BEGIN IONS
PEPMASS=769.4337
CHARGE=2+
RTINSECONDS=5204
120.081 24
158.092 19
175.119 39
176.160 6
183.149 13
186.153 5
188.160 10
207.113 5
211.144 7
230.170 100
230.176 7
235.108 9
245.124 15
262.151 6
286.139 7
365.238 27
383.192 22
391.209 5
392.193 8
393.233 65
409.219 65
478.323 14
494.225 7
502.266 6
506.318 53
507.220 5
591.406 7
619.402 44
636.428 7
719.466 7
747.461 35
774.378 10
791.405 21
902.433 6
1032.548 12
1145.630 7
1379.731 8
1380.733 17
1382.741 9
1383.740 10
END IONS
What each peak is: imm. F 120.081 | y1-17 158.092 | y1 175.119 | int PL-28 183.149 | int FS-28 207.113 | int PL 211.144 | intact tag 230.170 | int FS 235.108 | y2-17 245.124 | y2 262.151 | int LGD 286.139 | a1 365.238 | int PLGD 383.192 | y3-18 391.209 | y3-17 392.193 | b1 393.233 | y3 409.219 | a2 478.323 | b2 506.318 | y4-17 507.220 | a3 591.406 | b3 619.402 | a4 719.466 | b4 747.461 | y7-17 774.378 | y7 791.405 | y8-17 902.433 | y9 1032.548 | y10 1145.630
Possible peptides:
#1 [TMT6plex]-YLLQPLGDFSR	99%
Formula: C69[13C]4H113N16[15N]O19
Error: +1.6 ppm
Taxon: Mus musculus

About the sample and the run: The analysed material came from Mus musculus. The sample: run type: fraction series; material: hippocampus; time: 12 months of age; extract: RIPA-insoluble fraction (8 M urea, 2% SDS); tmt mix: wild type and N40K transgenic; fraction: 34. The protease here was trypsin. The instrument in this experiment was Q Exactive HF; ions were fragmented by HCD.